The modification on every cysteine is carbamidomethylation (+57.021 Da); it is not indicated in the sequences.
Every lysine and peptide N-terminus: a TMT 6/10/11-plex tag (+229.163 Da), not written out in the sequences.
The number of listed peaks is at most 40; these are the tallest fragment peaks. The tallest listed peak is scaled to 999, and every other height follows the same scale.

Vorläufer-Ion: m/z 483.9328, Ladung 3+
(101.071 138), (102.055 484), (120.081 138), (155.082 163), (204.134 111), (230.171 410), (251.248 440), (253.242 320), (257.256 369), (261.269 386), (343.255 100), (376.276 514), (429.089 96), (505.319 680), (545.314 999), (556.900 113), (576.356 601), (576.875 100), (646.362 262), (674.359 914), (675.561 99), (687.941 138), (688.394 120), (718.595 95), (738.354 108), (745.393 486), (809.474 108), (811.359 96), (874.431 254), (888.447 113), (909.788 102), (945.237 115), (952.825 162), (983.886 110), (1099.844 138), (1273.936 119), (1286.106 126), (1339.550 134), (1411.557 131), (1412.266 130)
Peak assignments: y1 376.276, y2 505.319, y3 576.356, b1 343.255, b3 545.314, b4 674.359, b5 745.393, b6 874.431, y6-NH3 888.447, a4 646.362, Imm-E 102.055, cleaved tag 230.171
Possible identities: {"ISDEAEAEK": 0.99}
Precursor mass error: +0.1 ppm | Bond coverage: 7 of 8 | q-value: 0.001 | Neutral mass: 1448.777 Da | Order taken from the database: S2-D3

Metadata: The sample material stems from Mytilus galloprovincialis. Digested with trypsin. Tandem mass spectra were obtained on LTQ Orbitrap Elite.